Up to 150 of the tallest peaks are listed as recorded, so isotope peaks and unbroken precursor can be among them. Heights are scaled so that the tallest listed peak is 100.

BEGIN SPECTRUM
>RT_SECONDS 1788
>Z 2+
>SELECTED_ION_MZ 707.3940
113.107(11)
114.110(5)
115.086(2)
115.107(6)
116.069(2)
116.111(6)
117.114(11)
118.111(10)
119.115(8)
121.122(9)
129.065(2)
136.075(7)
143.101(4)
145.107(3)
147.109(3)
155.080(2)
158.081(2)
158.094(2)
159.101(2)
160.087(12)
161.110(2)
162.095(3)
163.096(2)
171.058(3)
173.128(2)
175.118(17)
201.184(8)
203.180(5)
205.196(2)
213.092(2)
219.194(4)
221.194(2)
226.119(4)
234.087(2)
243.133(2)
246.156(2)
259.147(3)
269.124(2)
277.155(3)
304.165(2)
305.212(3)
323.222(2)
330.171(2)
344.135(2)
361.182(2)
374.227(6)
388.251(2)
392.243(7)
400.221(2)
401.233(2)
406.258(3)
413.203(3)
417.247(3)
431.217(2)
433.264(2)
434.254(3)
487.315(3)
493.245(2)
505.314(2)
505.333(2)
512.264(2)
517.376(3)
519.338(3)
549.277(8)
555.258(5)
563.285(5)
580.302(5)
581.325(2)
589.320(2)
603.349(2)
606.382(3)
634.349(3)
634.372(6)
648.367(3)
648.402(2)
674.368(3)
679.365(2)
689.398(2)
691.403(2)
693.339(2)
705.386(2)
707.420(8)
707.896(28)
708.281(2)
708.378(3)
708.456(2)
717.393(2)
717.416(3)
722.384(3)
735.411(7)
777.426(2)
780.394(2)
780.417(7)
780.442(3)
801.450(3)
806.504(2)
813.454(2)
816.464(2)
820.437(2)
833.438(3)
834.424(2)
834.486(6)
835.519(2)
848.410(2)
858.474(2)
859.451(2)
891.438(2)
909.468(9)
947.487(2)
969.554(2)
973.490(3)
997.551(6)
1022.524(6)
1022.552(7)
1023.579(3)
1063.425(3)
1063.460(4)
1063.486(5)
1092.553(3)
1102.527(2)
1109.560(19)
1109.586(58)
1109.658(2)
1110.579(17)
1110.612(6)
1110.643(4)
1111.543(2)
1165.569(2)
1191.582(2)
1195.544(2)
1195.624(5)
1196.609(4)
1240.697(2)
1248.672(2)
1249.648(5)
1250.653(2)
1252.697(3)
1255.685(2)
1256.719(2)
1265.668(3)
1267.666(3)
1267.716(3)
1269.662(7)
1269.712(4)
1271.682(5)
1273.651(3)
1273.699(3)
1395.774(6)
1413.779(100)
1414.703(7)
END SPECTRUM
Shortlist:
* (+304.21)-SLETVYLER (almost certain, 99%)
Mods: an iTRAQ 8-plex tag on the N-terminus | Elemental formula: C56[13C]7H104N15[15N]O20 | Calculated mass: 1412.7818 Da | Mass error: -5.9 ppm | Matched intensity: 27% | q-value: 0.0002 | Protein match: Protein phosphatase 1 regulatory subunit 7 (Ppp1r7, Q3UM45) | Neutral mass: 1412.773 Da | Stretches of unproven order: none
Marked peaks: 113.107 -> reporter, 114.110 -> reporter, 115.107 -> reporter, 116.111 -> reporter, 117.114 -> reporter, 118.111 -> reporter, 119.115 -> reporter, 121.122 -> reporter, 136.075 -> immonium Y, 158.094 -> y1-NH3, 175.118 -> y1, 304.165 -> y2, 305.212 -> whole tag, 392.243 -> b1, 400.221 -> y3-NH3, 417.247 -> y3, 487.315 -> b2-H2O, 505.333 -> b2, 563.285 -> y4-NH3, 580.302 -> y4, 606.382 -> a3, 634.372 -> b3, 679.365 -> y5, 707.420 -> a4, 717.416 -> b4-H2O, 735.411 -> b4, 780.417 -> y6, 816.464 -> b5-H2O, 834.486 -> b5, 909.468 -> y7, 969.554 -> a6, 997.551 -> b6, 1022.552 -> y8, 1110.643 -> b7

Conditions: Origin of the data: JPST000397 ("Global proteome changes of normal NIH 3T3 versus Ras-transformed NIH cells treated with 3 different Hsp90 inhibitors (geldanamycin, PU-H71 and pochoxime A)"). The biological material was derived from Mus musculus. Digested with trypsin. The mass spectrometer used for acquisition was TripleTOF 5600.